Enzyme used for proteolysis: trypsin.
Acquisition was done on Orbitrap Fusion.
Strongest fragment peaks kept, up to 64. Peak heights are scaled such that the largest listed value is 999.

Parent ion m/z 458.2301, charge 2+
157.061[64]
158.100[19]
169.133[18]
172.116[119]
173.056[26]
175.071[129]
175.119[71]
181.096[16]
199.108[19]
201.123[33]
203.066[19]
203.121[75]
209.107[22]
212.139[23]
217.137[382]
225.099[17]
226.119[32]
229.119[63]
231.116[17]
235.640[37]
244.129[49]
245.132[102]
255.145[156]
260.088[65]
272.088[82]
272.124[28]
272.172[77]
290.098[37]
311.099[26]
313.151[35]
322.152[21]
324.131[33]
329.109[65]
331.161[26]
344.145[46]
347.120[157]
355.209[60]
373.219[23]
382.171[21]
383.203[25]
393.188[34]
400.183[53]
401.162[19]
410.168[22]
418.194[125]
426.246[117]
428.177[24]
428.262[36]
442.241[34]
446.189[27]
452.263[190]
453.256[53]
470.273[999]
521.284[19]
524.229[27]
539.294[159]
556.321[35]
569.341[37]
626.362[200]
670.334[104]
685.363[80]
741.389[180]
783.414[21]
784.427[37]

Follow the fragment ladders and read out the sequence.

The neutral mass is 914.446 Da for the 2+ precursor at m/z 458.2301.

From a start of water plus a proton (19.018), the y ions read from the C-terminal end:
y1 175.119: +156.101 = R
y2 272.172: +97.053 = P
y3 373.219: +101.047 = T
y4 470.273: +97.054 = P
y5 569.341: +99.068 = V
y6 626.362: +57.021 = G
y7 741.389: +115.027 = D
Delta (MH+ - last y): 174.06 = a gap consistent with S + S

From a start of one proton (1.007), the b ions read from the N-terminal end:
b2 175.071: +174.064 = a gap consistent with S + S
b3 290.098: +115.027 = D
b4 347.120: +57.022 = G
b5 446.189: +99.069 = V

These singly charged ions give only part of the sequence: [gap 174.064]DGVPTPR.

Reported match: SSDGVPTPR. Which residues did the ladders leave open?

- SS: calculated 174.064, observed 174.064
Whole peptide: calculated 914.446 Da, measured 914.446.

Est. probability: 99%
What each peak is: 157.061 = b2-H2O | 173.056 = internal DG | 175.071 = b2 | 175.119 = y1 | 181.096 = internal PT-H2O | 199.108 = internal PT | 203.066 = internal SD | 235.640 = y4^2 | 255.145 = y2-NH3 | 260.088 = internal SDG | 272.088 = b3-H2O | 272.124 = internal DGV | 272.172 = y2 | 290.098 = b3 | 329.109 = b4-H2O | 347.120 = b4 | 355.209 = y3-H2O | 373.219 = y3 | 418.194 = a5 | 428.177 = b5-H2O | 446.189 = b5 | 452.263 = y4-H2O | 470.273 = y4 | 569.341 = y5 | 626.362 = y6 | 741.389 = y7